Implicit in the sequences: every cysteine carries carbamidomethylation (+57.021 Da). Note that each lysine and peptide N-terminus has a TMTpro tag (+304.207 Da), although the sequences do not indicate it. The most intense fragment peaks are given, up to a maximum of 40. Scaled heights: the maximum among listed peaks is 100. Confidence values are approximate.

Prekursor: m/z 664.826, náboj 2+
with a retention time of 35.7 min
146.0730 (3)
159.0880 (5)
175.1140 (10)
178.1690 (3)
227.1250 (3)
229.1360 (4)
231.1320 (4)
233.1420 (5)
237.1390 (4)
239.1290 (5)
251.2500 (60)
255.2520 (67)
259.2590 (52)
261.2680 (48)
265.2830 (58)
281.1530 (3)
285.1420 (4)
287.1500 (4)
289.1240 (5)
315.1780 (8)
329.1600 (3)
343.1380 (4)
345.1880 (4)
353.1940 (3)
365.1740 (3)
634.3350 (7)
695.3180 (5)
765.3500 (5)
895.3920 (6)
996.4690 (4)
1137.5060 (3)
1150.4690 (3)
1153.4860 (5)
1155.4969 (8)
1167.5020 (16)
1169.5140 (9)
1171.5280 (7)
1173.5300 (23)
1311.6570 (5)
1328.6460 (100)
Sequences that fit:
  EEAMSGSASR: 90%
Calculated monoisotopic mass: 1327.6363 Da
Intensity explained: 23%
Taxon: Cricetulus griseus
Ion assignments:
239.13 y5++
695.32 y7
895.39 y9
634.34 b3
996.47 b7
315.18 y3-H2O
1328.65 prec

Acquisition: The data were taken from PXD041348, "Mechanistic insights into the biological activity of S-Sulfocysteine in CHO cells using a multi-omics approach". organism=Cricetulus griseus. Recorded for this sample: run type: fraction series; strain: CHO-K1 GS; material: cells; extract: tryptic peptides, high pH reversed-phase fraction; fraction: fraction 1. Proteins were digested with trypsin. MS instrument: timsTOF Pro.